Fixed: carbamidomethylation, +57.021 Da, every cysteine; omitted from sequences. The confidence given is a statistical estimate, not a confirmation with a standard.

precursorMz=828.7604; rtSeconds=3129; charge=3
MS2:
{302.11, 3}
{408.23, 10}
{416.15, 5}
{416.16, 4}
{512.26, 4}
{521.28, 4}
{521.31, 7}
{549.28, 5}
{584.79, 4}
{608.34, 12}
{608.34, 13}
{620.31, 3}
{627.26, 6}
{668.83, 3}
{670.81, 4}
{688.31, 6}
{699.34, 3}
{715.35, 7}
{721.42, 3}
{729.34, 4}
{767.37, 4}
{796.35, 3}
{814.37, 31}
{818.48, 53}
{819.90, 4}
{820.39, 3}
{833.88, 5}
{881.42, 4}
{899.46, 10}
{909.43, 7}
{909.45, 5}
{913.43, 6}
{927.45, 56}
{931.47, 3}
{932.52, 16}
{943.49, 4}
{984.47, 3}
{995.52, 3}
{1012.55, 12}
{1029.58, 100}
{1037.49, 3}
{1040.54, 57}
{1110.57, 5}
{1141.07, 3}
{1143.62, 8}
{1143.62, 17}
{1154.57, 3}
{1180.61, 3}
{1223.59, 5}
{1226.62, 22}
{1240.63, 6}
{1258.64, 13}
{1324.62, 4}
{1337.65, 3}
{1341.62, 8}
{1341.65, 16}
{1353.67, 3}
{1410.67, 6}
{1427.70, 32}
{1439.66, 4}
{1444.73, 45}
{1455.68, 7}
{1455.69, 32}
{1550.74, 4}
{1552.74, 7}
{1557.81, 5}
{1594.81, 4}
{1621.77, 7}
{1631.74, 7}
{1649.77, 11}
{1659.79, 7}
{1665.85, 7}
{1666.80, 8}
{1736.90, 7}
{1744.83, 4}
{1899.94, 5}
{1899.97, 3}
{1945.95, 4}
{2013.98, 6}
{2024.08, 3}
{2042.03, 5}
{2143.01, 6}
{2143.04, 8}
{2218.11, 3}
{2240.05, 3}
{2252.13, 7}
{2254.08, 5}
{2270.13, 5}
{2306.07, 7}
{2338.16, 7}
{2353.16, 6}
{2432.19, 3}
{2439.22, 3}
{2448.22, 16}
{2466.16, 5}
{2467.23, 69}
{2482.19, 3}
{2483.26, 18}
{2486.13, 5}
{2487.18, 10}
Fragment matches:
m/z 302.11: int WD
m/z 408.23: y3
m/z 416.16: int WDN
m/z 512.26: b9-NH3²⁺
m/z 521.31: y4
m/z 608.34: y5
m/z 699.34: b6
m/z 721.42: y6
m/z 796.35: b7-H2O
m/z 814.37: b7
m/z 818.48: y7
m/z 899.46: a8
m/z 909.45: b8-H2O
m/z 927.45: b8
m/z 932.52: y8
m/z 1012.55: y9-NH3
m/z 1029.58: y9
m/z 1040.54: b9
m/z 1143.62: y10
m/z 1226.62: b10
m/z 1240.63: y11-H2O
m/z 1258.64: y11
m/z 1324.62: b11-NH3
m/z 1341.65: b11
m/z 1427.70: y12-NH3
m/z 1444.73: y12
m/z 1455.69: b12
m/z 1552.74: b13
m/z 1557.81: y13
m/z 1649.77: b14-NH3
m/z 1945.95: b17-H2O
m/z 2143.04: y18
m/z 2338.16: b20
Assignment: NVKNDQDLIWDNPNPISLNFK
Assignment confidence: confident
PTMs: none
Theoretical neutral mass: 2483.2445 Da
Bond coverage: 15 of 20
Organism: Chryseobacterium nematophagum
Observed mass: 2483.259 Da
Order not fixed by the main ion series: N1-K3, N4-Q6, N19-F20

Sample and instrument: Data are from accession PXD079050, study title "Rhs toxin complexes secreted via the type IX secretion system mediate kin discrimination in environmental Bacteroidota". Biological source: Chryseobacterium nematophagum. The sample: material: culture supernatant (secreted proteins); time: overnight culture; extract: TCA precipitation. Protease used: trypsin. MS/MS acquired on timsTOF HT.